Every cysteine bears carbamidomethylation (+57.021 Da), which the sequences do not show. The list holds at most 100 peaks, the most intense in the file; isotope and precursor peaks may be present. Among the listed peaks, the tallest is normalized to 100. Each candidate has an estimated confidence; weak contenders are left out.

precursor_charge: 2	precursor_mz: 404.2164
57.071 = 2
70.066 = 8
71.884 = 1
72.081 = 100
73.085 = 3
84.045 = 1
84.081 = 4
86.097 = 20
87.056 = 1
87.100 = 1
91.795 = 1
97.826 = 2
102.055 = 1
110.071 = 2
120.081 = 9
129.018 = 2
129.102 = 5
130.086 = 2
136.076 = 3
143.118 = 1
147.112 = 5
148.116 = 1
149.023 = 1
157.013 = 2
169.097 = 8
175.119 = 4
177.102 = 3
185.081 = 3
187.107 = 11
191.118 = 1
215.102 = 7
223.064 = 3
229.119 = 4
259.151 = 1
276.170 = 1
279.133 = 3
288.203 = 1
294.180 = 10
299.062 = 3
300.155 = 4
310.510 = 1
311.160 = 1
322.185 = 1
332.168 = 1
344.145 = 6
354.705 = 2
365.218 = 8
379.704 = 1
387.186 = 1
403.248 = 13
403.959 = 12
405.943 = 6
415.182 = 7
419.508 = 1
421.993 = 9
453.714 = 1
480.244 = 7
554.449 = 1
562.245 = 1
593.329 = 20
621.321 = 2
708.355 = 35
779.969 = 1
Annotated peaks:
72.081 → imm(V)
73.085 → imm(V) isotope
84.081 → imm(K-NH3)
86.097 → imm(L/I)
87.100 → imm(L/I) isotope
120.081 → imm(F)
129.102 → y(1)-H2O
130.086 → y(1)-NH3
147.112 → y(1)
148.116 → y(1) isotope
187.107 → a(2)
215.102 → b(2)
229.119 → internal-DL
276.170 → y(2)-H2O
294.180 → y(2)
300.155 → internal-LDA
344.145 → internal-DLD
365.218 → y(3)
415.182 → internal-DLDA
480.244 → y(4)
593.329 → y(5)
708.355 → y(6)
Putative peptide: VDLDAFK
Estimated confidence: high, 99%
Modified residues: none
Elemental formula: C37H58N8O12
Calculated mass: 806.4174 Da
Mass error: +1.0 ppm
Intensity explained: 71%
Cleavages seen: 6 of 6
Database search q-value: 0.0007
Observed mass: 806.418 Da
Stretches of unproven order: none

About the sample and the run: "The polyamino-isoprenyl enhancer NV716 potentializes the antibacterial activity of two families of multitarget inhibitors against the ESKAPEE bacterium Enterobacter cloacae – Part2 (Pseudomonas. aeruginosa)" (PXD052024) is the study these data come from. Material from Pseudomonas aeruginosa BWHPSA046 was analysed. Recorded for this sample: strain: PAO1; material: total cell lysate; extract: streptavidin enrichment of desthiobiotin-clicked proteins. Digestion protease: trypsin. Spectra were acquired on Q Exactive Plus. Processing: isotope clusters collapsed and converted to charge 1; other peaks left as measured.